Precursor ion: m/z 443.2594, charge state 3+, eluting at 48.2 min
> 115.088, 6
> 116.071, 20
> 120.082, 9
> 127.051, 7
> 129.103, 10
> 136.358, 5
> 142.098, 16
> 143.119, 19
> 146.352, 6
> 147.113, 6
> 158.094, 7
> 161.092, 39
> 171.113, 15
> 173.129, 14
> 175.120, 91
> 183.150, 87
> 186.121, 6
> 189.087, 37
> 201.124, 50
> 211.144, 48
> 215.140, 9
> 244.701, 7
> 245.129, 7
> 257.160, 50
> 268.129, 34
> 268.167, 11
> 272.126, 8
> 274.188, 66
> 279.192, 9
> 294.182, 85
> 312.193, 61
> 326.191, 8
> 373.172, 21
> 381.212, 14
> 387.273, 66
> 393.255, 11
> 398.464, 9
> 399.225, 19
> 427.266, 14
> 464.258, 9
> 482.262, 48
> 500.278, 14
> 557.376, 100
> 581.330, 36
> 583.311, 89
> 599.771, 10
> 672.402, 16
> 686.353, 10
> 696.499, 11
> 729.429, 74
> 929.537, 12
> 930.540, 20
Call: TSPITVGDLGIVR (prob. 0.99)
Modified residues: none | Formula: C58H102N16O19 | Mass error: +4.3 ppm | Intensity explained: 86% | Protein match: Probable splicing factor YJU2B (YJU2B, P13994) | Protein positions: 285-297 | Order not fixed by the main ion series: T1-S2, P3-I4, L9-G10
Identified fragments:
m/z 143.119: int(LG-CO)
m/z 158.094: y1-NH3
m/z 161.092: a2
m/z 171.113: int(LG)
m/z 173.129: int(TV-CO)
m/z 175.120: y1
m/z 183.150: int(PI-CO)
m/z 189.087: b2
m/z 201.124: int(TV)
m/z 211.144: int(PI)
m/z 215.140: int(IT)
m/z 257.160: y2-NH3
m/z 268.129: b3-H2O
m/z 272.126: int(VGD)
m/z 274.188: y2
m/z 279.192: y5^2+
m/z 294.182: int(PIT-H2O)
m/z 312.193: int(PIT)
m/z 373.172: int(TVGD)
m/z 381.212: b4-H2O
m/z 387.273: y3
m/z 399.225: b4
m/z 427.266: y4-NH3
m/z 482.262: b5-H2O
m/z 500.278: b5
m/z 557.376: y5
m/z 581.330: b6-H2O
m/z 583.311: int(PITVGD)
m/z 672.402: y6
m/z 729.429: y7
m/z 929.537: y9

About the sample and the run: The sample was prepared from Homo sapiens. Fragmentation method: HCD.